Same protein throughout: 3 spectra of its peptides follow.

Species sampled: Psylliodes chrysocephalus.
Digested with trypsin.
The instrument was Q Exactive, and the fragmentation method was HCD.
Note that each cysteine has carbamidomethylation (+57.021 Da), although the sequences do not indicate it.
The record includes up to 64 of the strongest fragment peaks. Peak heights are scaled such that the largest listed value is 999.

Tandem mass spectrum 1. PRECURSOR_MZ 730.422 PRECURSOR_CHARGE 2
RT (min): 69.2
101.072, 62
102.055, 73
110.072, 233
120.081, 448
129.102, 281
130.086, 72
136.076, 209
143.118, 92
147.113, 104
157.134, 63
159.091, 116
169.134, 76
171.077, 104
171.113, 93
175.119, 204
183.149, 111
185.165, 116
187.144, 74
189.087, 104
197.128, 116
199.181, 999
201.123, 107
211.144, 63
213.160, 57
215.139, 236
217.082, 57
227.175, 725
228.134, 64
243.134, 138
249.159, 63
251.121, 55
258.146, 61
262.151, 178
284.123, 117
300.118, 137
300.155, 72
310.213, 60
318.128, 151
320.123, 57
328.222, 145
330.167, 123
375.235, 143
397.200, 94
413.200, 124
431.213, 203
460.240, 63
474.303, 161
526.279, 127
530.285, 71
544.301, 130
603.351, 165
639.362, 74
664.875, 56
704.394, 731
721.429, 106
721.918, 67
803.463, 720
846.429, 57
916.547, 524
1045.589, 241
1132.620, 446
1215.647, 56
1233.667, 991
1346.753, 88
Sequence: ILTSELVTEVLSR, 0.99
Ions assigned:
175.119 → y1
262.151 → y2
375.235 → y3
474.303 → y4
603.351 → y5
704.394 → y6
803.463 → y7
916.547 → y8
1045.589 → y9
1132.620 → y10
1233.667 → y11
1346.753 → y12
227.175 → b2
328.222 → b3
544.301 → b5
1215.647 → y11-H2O
664.875 → y12-H2O++
310.213 → b3-H2O
199.181 → a2
171.077 → int TS-H2O
185.165 → int LV-CO
187.144 → int LT-CO
189.087 → int TS
197.128 → int LT-H2O
201.123 → int VT
213.160 → int LV
215.139 → int LT
217.082 → int SE
243.134 → int EL
300.118 → int TSE-H2O
318.128 → int TSE
330.167 → int SEL
431.213 → int LTSE
102.055 → E immonium

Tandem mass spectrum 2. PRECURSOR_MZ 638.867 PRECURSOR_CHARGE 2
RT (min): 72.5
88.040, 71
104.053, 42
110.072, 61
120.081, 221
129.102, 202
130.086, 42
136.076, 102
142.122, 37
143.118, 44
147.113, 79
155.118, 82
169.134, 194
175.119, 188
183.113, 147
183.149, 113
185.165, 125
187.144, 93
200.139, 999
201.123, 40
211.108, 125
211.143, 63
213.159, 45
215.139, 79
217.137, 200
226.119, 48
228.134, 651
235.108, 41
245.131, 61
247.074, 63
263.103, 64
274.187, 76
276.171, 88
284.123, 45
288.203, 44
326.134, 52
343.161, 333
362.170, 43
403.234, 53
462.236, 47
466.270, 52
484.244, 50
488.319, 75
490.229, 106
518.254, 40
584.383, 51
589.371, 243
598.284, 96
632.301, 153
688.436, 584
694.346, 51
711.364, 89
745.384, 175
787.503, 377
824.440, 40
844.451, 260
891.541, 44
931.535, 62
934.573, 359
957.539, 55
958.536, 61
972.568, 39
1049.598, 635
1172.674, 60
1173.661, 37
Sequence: NLDFVVTSLIR, 0.99
Ions assigned:
175.119 → y1
288.203 → y2
488.319 → y4
589.371 → y5
688.436 → y6
787.503 → y7
934.573 → y8
1049.598 → y9
228.134 → b2
343.161 → b3
490.229 → b4
211.108 → b2-NH3
326.134 → b3-NH3
200.139 → a2
462.236 → a4
183.113 → int VT-H2O
201.123 → int VT
235.108 → int DF-CO
263.103 → int DF
362.170 → int DFV
88.040 → D immonium
120.081 → F immonium

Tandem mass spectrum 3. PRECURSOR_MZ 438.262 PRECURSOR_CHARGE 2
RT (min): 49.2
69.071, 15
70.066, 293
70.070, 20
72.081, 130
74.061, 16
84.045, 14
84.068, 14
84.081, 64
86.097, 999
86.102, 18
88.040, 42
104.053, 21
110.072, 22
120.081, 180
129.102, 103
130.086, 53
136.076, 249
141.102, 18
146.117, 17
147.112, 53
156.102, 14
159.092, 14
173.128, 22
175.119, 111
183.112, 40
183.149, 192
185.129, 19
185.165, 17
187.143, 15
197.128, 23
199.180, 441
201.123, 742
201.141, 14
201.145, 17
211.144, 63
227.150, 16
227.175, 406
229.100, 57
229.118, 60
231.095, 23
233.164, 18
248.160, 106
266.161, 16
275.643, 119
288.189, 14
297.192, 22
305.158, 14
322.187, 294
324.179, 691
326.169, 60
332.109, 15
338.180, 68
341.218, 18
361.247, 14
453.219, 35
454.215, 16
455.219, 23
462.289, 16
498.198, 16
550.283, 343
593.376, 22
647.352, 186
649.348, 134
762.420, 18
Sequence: IIVPMFR, 0.99
Ions assigned:
175.119 → y1
322.187 → y2
453.219 → y3
550.283 → y4
275.643 → y4++
649.348 → y5
762.420 → y6
227.175 → b2
305.158 → y2-NH3
199.180 → a2
197.128 → int VP
229.100 → int PM
70.066 → P immonium
72.081 → V immonium
86.097 → L/I immonium
104.053 → M immonium
120.081 → F immonium

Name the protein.
Tubulin-specific chaperone D (PSYICH_LOCUS5068, A0A9P0CS42).

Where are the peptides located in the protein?
NLDFVVTSLIR (767-777), ILTSELVTEVLSR (867-879), IIVPMFR (1011-1017).

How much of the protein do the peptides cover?
31 of the 1164 residues, or 3%.